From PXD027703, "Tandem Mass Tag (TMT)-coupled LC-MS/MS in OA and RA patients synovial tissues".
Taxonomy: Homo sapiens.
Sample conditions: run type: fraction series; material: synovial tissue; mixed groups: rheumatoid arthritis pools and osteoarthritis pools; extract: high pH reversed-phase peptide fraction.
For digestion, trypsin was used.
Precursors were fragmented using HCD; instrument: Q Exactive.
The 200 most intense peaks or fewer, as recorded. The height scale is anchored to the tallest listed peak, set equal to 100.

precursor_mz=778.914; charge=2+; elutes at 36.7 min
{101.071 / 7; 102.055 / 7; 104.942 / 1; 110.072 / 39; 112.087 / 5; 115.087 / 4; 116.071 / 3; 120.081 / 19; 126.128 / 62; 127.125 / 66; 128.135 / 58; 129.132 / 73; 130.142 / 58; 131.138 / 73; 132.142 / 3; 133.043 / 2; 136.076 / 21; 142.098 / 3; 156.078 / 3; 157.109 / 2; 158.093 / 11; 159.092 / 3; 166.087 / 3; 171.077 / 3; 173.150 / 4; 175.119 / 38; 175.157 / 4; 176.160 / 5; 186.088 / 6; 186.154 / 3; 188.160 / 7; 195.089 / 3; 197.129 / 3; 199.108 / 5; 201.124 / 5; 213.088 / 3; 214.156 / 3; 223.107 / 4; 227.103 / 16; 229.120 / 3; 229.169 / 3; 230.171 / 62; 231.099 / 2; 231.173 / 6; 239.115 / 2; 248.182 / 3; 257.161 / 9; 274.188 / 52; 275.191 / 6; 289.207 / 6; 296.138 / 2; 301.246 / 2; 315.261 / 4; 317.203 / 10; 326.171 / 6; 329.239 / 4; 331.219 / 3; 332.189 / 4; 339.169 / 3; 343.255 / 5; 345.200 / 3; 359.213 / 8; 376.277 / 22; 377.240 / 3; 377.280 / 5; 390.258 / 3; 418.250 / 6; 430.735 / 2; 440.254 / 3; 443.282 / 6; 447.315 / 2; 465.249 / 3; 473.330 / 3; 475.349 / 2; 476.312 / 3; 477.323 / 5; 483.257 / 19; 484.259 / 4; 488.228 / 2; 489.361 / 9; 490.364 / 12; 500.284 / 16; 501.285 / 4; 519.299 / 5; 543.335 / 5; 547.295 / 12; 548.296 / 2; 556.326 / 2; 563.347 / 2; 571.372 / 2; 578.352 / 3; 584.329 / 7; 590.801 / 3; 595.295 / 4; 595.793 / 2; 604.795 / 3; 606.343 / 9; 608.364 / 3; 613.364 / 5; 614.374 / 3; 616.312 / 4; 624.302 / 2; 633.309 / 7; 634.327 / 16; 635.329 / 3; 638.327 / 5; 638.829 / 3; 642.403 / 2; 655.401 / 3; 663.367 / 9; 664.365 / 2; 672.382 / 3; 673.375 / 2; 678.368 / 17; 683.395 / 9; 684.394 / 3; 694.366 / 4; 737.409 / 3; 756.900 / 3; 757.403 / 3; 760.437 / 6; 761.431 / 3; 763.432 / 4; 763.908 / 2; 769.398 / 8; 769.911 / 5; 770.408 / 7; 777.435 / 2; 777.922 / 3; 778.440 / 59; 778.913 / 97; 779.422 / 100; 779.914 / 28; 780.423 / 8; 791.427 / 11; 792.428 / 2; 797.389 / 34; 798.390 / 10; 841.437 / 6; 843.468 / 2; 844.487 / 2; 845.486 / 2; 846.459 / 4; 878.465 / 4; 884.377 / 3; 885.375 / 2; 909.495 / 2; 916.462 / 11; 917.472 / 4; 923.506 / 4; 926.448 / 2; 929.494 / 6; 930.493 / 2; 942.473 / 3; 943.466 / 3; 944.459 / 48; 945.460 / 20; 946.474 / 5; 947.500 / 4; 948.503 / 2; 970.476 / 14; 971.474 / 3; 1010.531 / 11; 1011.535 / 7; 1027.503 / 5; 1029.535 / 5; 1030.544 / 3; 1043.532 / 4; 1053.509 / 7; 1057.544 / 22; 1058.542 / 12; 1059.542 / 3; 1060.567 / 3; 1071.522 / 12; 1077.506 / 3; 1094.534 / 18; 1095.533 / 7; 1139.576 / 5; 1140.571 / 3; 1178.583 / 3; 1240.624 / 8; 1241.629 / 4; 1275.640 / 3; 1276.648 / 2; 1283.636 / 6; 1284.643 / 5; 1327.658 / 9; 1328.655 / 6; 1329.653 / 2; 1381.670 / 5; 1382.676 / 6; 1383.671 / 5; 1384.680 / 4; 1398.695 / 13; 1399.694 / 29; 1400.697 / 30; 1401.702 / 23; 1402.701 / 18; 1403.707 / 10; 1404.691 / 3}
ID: (tmt)-STESYFIPEVR - firm
PTMs: a TMT 6/10/11-plex tag on the N-terminus | Formula: C68[13C]4H110N15[15N]O22 | Intensity explained: 61% | Protein: Platelet endothelial cell adhesion molecule (PECAM1, P16284) | Protein positions: 90-100 | Measured neutral mass: 1555.813 Da
What each peak is: 102.06 [imm(E)], 112.09 [imm(R-NH3)], 120.08 [imm(F)], 126.13 [tag reporter], 127.13 [tag reporter], 128.14 [tag reporter], 129.13 [tag reporter], 130.14 [tag reporter], 131.14 [tag reporter], 132.14 [tag reporter isotope], 136.08 [imm(Y)], 157.11 [y(1)-H2O], 158.09 [y(1)-NH3], 175.12 [y(1)], 199.11 [int(PE-CO)], 201.12 [int(EV-CO)], 213.09 [int(TE-H2O)], 227.10 [int(PE)], 229.12 [int(EV)], 230.17 [cleaved tag], 231.10 [int(TE)], 231.17 [cleaved tag isotope], 257.16 [y(2)-NH3], 274.19 [y(2)], 275.19 [y(2) isotope], 289.21 [a(1)], 317.20 [b(1)], 326.17 [int(PEV)], 390.26 [a(2)], 418.25 [b(2)], 483.26 [y(4)-NH3], 484.26 [y(4)-NH3 isotope], 500.28 [y(4)], 501.29 [y(4) isotope], 519.30 [a(3)], 547.30 [b(3)], 548.30 [b(3) isotope], 613.36 [y(5)], 616.31 [b(4)-H2O], 634.33 [b(4)], 635.33 [b(4) isotope], 760.44 [y(6)], 769.40 [a(5)], 769.91 [parent-H2O++], 770.41 [parent-H2O++ isotope], 778.91 [parent++], 779.42 [parent++ isotope], 797.39 [b(5)], 798.39 [b(5) isotope], 916.46 [a(6)], 917.47 [a(6) isotope], 923.51 [y(7)], 926.45 [b(6)-H2O], 944.46 [b(6)], 945.46 [b(6) isotope], 1010.53 [y(8)], 1011.54 [y(8) isotope], 1057.54 [b(7)], 1058.54 [b(7) isotope], 1059.54 [b(7) 2nd isotope], 1139.58 [y(9)], 1140.57 [y(9) isotope], 1240.62 [y(10)], 1241.63 [y(10) isotope], 1283.64 [b(9)], 1284.64 [b(9) isotope]